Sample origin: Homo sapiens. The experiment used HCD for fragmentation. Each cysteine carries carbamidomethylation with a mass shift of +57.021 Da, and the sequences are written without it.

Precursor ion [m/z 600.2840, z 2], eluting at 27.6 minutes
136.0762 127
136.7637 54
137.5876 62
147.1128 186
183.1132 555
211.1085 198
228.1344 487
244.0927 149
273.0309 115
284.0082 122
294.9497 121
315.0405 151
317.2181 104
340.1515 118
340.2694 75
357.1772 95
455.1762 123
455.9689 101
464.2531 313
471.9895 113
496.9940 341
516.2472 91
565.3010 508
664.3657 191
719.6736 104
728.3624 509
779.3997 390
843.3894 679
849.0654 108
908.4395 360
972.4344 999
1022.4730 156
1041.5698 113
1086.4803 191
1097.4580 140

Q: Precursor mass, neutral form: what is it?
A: 1198.553 Da, found by subtracting 1.00728 from the m/z and multiplying the difference by 2.

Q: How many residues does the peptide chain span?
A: Number of residues: 10.

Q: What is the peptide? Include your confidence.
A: LNEDYTM(ox)GLK - very strong, 99%

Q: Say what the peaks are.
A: 972.4344 y8; 843.3894 y7; 728.3624 y6; 565.3010 y5; 228.1344 b2; 908.4395 y8-CH4SO; 464.2531 y4; 211.1085 b2-NH3; 1086.4803 y9; 664.3657 y6-CH4SO; 147.1128 y1; 1022.4730 y9-CH4SO; 244.0927 internal-NE; 136.0762 imm(Y); 455.1762 b4-NH3; 340.1515 b3-NH3; 317.2181 y3; 357.1772 b3